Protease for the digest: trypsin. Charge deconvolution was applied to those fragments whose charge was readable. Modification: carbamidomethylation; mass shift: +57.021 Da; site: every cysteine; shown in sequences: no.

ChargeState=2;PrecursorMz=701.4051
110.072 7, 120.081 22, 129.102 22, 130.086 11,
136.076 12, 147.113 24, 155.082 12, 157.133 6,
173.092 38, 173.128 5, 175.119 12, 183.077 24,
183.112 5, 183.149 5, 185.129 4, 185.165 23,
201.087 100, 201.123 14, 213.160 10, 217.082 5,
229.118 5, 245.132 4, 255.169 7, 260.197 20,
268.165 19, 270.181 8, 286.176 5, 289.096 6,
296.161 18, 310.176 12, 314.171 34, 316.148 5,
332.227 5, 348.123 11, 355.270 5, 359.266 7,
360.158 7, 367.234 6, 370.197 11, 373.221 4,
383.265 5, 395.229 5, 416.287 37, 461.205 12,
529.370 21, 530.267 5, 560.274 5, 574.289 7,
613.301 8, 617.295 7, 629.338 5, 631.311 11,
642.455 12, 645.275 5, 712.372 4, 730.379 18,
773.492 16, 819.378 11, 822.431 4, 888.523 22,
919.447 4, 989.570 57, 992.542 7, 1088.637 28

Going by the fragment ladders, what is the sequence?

For precursor m/z 701.4051 and charge 2+: neutral mass 1400.796 Da.

y ladder as read from the C-terminus, with water plus a proton (19.018) as the base:
y1 147.113: +128.095 = K
y2 260.197: +113.084 = L/I
y3 359.266: +99.069 = V
y4 416.287: +57.021 = G
y5 529.370: +113.083 = L/I
y6 642.455: +113.085 = L/I
y7 773.492: +131.037 = M
y8 888.523: +115.031 = D
y9 989.570: +101.047 = T
y10 1088.637: +99.067 = V
Last y ion to MH+: 313.17 = residues left unassigned

b series, reading in from the N-terminus, initial value a proton (1.007):
b2 201.087: +200.080 = a gap (could be A + E, in either order)
b3 314.171: +113.084 = L/I

What the steps support is {200.080}LVTDMLLGVLK; they leave the rest open. Leu and Ile weigh the same, so both are written L.

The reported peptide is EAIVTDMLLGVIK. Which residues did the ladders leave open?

EA weighs 200.080, for the gap of 200.080.
Whole peptide: calculated 1400.795 Da, measured 1400.796.

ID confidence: high
Labelled peaks: {"129.102": "y1-H2O+", "130.086": "y1-NH3+", "147.113": "y1+", "157.133": "AI-CO internal", "173.092": "a2+", "173.128": "VT-CO internal", "183.077": "b2-H2O+", "183.112": "VT-H2O internal", "185.129": "AI internal", "185.165": "IV-CO internal", "201.087": "b2+", "201.123": "VT internal", "213.160": "IV internal", "217.082": "TD internal", "245.132": "ML internal", "260.197": "y2+", "270.181": "LGV internal", "286.176": "a3+", "296.161": "b3-H2O+", "314.171": "b3+", "316.148": "VTD internal", "348.123": "TDM internal", "359.266": "y3+", "360.158": "DML internal", "383.265": "LLGV internal", "395.229": "b4-H2O+", "416.287": "y4+", "461.205": "TDML internal", "529.370": "y5+", "642.455": "y6+", "773.492": "y7+", "888.523": "y8+", "989.570": "y9+", "1088.637": "y10+"}